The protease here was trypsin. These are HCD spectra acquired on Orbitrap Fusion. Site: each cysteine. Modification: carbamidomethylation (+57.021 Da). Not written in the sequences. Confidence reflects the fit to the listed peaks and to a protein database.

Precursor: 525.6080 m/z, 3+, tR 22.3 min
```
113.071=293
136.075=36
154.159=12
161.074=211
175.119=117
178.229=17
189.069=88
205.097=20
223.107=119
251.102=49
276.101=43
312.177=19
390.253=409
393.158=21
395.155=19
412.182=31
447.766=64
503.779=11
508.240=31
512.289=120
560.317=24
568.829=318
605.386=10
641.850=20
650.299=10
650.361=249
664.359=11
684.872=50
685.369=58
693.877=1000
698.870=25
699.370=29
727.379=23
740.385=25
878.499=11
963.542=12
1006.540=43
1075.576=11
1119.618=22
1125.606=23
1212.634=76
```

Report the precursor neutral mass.
First m/z − 1.00728, then × 3: 1573.802 Da.

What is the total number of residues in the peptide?
Number of residues: 13.

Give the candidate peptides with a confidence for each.
GMSYLEDVRLVHR
ID confidence: 0.99

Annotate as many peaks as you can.
m/z 136.08: imm(Y)
m/z 161.07: a2+
m/z 175.12: y1+
m/z 189.07: b2+
m/z 223.11: int. SY-CO
m/z 251.10: int. SY
m/z 276.10: b3+
m/z 312.18: y2+
m/z 390.25: y6++
m/z 447.77: y7++
m/z 503.78: y8-NH3++
m/z 512.29: y8++
m/z 560.32: y9-NH3++
m/z 568.83: y9++
m/z 641.85: y10-NH3++
m/z 650.36: y10++
m/z 684.87: y11-H2O++
m/z 685.37: y11-NH3++
m/z 693.88: y11++
m/z 1006.54: y8-NH3+
m/z 1119.62: y9-NH3+